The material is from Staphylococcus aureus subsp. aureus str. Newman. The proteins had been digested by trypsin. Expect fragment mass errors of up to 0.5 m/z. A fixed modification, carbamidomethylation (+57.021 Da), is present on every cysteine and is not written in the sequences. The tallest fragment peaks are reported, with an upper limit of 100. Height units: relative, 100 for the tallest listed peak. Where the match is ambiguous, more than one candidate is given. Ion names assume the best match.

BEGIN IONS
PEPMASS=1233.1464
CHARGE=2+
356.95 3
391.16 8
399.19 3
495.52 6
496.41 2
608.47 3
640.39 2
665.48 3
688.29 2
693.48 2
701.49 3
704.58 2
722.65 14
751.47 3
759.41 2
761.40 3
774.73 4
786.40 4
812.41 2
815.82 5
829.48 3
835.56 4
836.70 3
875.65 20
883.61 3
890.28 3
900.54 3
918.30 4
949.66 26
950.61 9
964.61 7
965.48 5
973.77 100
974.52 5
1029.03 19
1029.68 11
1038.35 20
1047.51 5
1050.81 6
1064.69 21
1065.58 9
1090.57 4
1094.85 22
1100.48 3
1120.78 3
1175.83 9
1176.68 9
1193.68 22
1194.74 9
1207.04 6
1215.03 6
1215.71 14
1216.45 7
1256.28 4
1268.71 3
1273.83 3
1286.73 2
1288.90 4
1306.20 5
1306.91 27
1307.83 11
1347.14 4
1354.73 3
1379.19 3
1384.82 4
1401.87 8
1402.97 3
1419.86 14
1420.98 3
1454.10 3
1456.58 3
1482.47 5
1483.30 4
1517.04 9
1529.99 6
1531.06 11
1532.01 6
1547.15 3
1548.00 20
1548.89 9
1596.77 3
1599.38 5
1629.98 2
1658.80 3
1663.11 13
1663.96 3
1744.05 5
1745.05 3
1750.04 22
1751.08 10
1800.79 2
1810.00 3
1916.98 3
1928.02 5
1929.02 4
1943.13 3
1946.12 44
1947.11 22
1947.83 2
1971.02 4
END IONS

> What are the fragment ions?
495.52: y4 | 608.47: y5 | 665.48: y6 | 722.65: y7 | 835.56: y8 | 949.66: y9 | 1064.69: y10 | 1193.68: y11 | 1306.91: y12 | 1419.86: y13 | 1548.00: y14 | 774.73: y14 2+ | 1663.11: y15 | 1750.04: y16 | 875.65: y16 2+ | 1946.12: y18 | 973.77: y18 2+ | 1038.35: y19 2+ | 1094.85: y20 2+ | 391.16: b3 | 1401.87: b12 | 1517.04: b13 | 1744.05: b15 | 1800.79: b16 | 1971.02: b18 | 704.58: y7-H2O | 1175.83: y11-H2O | 1288.90: y12-H2O | 1529.99: y14-H2O | 1531.06: y14-NH3 | 786.40: b7-NH3 | 900.54: b8-H2O | 1029.68: b9-NH3 | 1384.82: b12-NH3 | 496.41: y4 iso1 | 836.70: y8 iso1 | 950.61: y9 iso1 | 1065.58: y10 iso1 | 1194.74: y11 iso1 | 1307.83: y12 iso1 | 1420.98: y13 iso1 | 1532.01: y14-NH3 iso1 | 1548.89: y14 iso1 | 1663.96: y15 iso1 | 1745.05: b15 iso1 | 1751.08: y16 iso1 | 1947.11: y18 iso1

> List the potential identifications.
NYIEPVSDQIIEDNLGGIFGK(+8)K(+8) [0.99]

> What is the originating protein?
Glutamyl-aminopeptidase (NWMN_2354, A0A0H3KEZ7), residues 30 to 51.

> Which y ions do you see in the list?
y4, y5, y6, y7, y8, y9, y10, y11, y12, y13, y14, y15, y16, y18, y19 and y20.

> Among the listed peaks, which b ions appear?
b3, b12, b13, b15, b16 and b18.

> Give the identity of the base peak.
m/z 973.77 corresponds to y18 2+, i.e. the last 18 residues (PVSDQIIEDNLGGIFGKK), charge 2+.